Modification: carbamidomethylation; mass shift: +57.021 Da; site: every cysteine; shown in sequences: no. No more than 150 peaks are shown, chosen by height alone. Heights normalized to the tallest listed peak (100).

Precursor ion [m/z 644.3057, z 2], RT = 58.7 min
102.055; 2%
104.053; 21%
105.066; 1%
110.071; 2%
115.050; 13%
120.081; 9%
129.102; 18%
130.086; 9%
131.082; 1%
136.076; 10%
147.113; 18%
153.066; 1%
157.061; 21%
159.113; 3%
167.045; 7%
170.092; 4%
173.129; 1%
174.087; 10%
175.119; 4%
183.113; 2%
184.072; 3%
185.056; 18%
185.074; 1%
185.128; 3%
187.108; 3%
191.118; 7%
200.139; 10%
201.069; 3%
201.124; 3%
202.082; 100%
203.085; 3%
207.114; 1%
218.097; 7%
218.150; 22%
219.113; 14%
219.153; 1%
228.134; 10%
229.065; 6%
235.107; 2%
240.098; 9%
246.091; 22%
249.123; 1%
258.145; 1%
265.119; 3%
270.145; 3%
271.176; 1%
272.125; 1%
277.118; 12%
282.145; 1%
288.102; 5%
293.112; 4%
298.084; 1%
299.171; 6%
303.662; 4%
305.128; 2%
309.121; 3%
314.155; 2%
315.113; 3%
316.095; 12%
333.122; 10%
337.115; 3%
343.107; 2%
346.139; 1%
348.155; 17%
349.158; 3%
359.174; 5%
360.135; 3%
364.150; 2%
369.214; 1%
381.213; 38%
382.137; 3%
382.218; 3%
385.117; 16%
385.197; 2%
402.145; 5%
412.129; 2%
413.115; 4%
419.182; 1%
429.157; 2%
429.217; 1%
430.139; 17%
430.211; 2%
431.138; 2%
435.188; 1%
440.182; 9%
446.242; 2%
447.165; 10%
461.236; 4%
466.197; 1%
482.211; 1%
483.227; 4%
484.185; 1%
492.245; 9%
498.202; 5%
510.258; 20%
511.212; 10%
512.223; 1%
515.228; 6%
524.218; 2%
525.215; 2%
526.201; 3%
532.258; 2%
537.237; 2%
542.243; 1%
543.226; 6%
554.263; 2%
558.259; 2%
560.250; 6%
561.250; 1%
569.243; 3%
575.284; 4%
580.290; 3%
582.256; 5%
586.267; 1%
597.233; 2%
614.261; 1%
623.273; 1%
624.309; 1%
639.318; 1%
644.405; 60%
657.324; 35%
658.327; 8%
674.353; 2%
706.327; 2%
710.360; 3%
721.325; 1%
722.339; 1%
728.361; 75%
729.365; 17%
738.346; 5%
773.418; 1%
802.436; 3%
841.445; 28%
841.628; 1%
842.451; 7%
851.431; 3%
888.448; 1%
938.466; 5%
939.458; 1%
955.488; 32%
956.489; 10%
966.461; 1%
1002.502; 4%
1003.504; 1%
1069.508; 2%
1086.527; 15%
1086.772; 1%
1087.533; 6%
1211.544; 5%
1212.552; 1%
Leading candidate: SNMNIAFEYAK (secure)
PTMs: none | Elemental formula: C57H86N14O18S | Calculated monoisotopic mass: 1286.5965 Da | Precursor error: +0.3 ppm | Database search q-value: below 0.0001 | From protein: Phosphoenolpyruvate carboxylase (ppc, Q8DV10) | Position in protein: 803-813 | Species: Streptococcus mutans | Order not fixed by the main ion series: S1-N2
Assigned peaks: 102.055: imm(E); 104.053: imm(M); 120.081: imm(F); 129.102: y1-H2O; 130.086: y1-NH3; 136.076: imm(Y); 147.113: y1; 174.087: a2; 184.072: b2-H2O; 185.056: b2-NH3; 185.074: b2-H2O isotope; 185.128: int(IA); 191.118: int(AF-CO); 200.139: y2-H2O; 201.124: y2-NH3; 202.082: b2; 203.085: b2 isotope; 207.114: int(YA-CO); 218.097: int(NM-CO); 218.150: y2; 219.113: int(AF); 219.153: y2 isotope; 228.134: int(NI); 235.107: int(YA); 246.091: int(NM); 249.123: int(FE-CO); 265.119: int(EY-CO); 277.118: int(FE); 293.112: int(EY); 299.171: int(NIA); 305.128: a3; 315.113: b3-H2O; 316.095: b3-NH3; 333.122: b3; 346.139: int(EYA-H2O); 348.155: int(AFE); 349.158: int(AFE) isotope; 359.174: int(MNI); 360.135: int(NMN); 364.150: int(EYA); 381.213: y3; 382.218: y3 isotope; 429.157: b4-H2O; 430.139: b4-NH3; 430.211: int(MNIA); 440.182: int(FEY); 446.242: int(NIAF); 447.165: b4; 461.236: int(IAFE); 492.245: y4-H2O; 510.258: y4; 532.258: a5; 542.243: b5-H2O; 543.226: b5-NH3; 560.250: b5; 561.250: b5 isotope; 614.261: b6-NH3; 639.318: y5-H2O; 657.324: y5; 658.327: y5 isotope; 728.361: y6; 729.365: y6 isotope; 841.445: y7; 842.451: y7 isotope; 938.466: y8-NH3; 955.488: y8; 956.489: y8 isotope; 1069.508: y9-NH3; 1086.527: y9; 1087.533: y9 isotope

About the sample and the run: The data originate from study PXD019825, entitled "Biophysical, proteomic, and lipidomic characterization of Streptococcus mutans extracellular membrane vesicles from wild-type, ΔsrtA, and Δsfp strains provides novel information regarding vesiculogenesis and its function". The sample analysed here came from Streptococcus mutans serotype C. Streptococcus mutans wild type and deletion mutants of sortase A and the 4'-phosphopantetheinyl transferase Sfp were compared. These runs are the proteomes of cytoplasmic membrane preparations from each strain. The design tests how the gene deletions change the membrane proteome. Sample conditions: material: cytoplasmic membrane; medium: Terleckyj defined medium; genotype: wild type. Cleaved with trypsin. Data were collected on Q Exactive HF.